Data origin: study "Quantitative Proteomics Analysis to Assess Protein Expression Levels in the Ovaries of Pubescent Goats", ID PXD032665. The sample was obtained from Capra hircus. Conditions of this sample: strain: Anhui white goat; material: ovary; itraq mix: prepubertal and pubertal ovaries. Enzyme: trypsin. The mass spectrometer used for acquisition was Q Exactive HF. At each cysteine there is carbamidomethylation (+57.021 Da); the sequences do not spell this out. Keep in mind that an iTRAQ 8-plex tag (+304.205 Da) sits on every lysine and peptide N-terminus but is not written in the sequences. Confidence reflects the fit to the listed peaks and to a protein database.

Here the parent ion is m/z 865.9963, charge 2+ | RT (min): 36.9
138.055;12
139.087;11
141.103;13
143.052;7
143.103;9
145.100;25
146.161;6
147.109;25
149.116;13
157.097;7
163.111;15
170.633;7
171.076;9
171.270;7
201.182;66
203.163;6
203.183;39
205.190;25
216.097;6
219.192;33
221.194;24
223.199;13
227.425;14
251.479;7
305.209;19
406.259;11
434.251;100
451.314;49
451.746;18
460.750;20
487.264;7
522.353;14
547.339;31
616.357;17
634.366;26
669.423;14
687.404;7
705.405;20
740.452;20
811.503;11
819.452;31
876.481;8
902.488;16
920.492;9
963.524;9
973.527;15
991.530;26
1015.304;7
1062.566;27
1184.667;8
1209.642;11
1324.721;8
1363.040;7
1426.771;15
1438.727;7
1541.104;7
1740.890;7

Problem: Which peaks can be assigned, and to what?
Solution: 451.314 -> y1; 522.353 -> y2; 669.423 -> y3; 740.452 -> y4; 811.503 -> y5; 406.259 -> y5++; 1184.667 -> y9; 434.251 -> b1; 547.339 -> b2; 634.366 -> b3; 705.405 -> b4; 819.452 -> b5; 920.492 -> b6; 991.530 -> b7; 1062.566 -> b8; 1209.642 -> b9; 616.357 -> b3-H2O; 687.404 -> b4-H2O; 902.488 -> b6-H2O; 973.527 -> b7-H2O; 216.097 -> internal-NT; 305.209 -> intact tag

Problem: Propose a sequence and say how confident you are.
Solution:
#1 ELSANTAAFAK: 0.99

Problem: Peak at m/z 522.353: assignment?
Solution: What appears at m/z 522.353 is y2, namely the last 2 residues (AK), charge 1+.